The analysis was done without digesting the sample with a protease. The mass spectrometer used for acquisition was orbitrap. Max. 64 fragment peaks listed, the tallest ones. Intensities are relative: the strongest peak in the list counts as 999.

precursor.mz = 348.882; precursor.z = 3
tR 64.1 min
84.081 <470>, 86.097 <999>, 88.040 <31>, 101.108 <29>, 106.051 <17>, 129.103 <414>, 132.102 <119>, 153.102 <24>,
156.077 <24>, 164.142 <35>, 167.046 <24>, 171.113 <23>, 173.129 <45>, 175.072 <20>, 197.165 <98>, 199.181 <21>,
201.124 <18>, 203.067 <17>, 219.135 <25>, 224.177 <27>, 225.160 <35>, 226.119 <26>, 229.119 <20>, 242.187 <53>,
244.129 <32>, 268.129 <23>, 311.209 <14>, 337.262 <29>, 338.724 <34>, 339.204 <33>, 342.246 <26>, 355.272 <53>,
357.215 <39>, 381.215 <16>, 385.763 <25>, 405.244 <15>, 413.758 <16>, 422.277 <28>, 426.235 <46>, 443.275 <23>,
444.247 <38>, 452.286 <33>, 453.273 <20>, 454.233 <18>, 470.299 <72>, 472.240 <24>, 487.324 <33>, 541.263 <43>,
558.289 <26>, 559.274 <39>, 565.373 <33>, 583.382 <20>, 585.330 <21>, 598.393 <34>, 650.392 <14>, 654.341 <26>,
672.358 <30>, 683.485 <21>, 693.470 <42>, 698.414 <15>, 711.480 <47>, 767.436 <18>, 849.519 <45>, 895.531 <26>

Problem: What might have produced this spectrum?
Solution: KLIDKLDSL
Match confidence: confident

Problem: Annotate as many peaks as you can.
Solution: imm K-NH3 (84.081), imm L/I (86.097), imm D (88.040), a(1) (101.108), y(1) (132.102), internal DS-CO (175.072), y(2)-H2O (201.124), internal DS (203.067), y(2) (219.135), b(2)-H2O (224.177), b(2)-NH3 (225.160), internal ID (229.119), b(2) (242.187), internal DK (244.129), b(3)-H2O (337.262), b(3) (355.272), internal IDK (357.215), b(7)-NH3++ (405.244), b(7)++ (413.758), internal KLDS (444.247), b(4)-H2O (452.286), b(4)-NH3 (453.273), b(4) (470.299), internal DKLD (472.240), b(5) (598.393), y(6)-H2O (672.358), a(6) (683.485), b(6)-H2O (693.470), b(6) (711.480), b(8)-H2O (895.531)

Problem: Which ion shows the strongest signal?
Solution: That's imm L/I at m/z 86.097, in other words the immonium ion of leucine or isoleucine.

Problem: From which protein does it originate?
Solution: Dedicator of cytokinesis protein 4 (DOCK4, Q8N1I0), residues 1109 to 1117.

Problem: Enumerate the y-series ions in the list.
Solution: y1 and y2.